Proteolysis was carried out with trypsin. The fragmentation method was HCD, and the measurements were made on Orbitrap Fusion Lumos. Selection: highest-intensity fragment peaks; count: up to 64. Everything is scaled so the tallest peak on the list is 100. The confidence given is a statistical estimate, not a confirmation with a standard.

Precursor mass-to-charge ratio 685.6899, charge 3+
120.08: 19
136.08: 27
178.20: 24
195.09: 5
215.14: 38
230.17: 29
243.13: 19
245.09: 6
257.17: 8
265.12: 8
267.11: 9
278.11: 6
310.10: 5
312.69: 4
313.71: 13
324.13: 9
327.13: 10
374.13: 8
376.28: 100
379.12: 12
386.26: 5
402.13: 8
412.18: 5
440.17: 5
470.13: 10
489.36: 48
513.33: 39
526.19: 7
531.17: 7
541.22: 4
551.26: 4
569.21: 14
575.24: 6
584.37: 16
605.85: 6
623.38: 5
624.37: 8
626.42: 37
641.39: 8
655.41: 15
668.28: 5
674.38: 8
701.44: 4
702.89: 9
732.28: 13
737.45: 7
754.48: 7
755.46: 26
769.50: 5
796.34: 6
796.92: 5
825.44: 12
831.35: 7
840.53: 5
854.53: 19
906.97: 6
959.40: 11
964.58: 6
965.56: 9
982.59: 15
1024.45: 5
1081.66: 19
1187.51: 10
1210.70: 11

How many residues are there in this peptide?
A total of 16 residues.

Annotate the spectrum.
{"376.28": "y1", "489.36": "y2", "626.42": "y3", "313.71": "y3^2", "755.46": "y4", "854.53": "y5", "982.59": "y6", "1081.66": "y7", "1210.70": "y8", "605.85": "y8^2", "674.38": "y9^2", "702.89": "y10^2", "796.92": "y12^2", "825.44": "y13^2", "906.97": "y14^2", "243.13": "b2", "737.45": "y4-H2O", "964.58": "y6-H2O", "965.56": "y6-NH3", "215.14": "a2", "195.09": "int(GH)", "267.11": "int(HE)", "278.11": "int(YGG)", "324.13": "int(GHE)", "136.08": "Imm-Y", "230.17": "cleaved tag"}

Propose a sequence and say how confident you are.
#1 LEYGGMGHEVQVEHIK[TMT6plex]	confident

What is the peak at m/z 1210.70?
m/z 1210.70 is due to y8, that is, the last 8 residues (EVQVEHIK), charge 1+.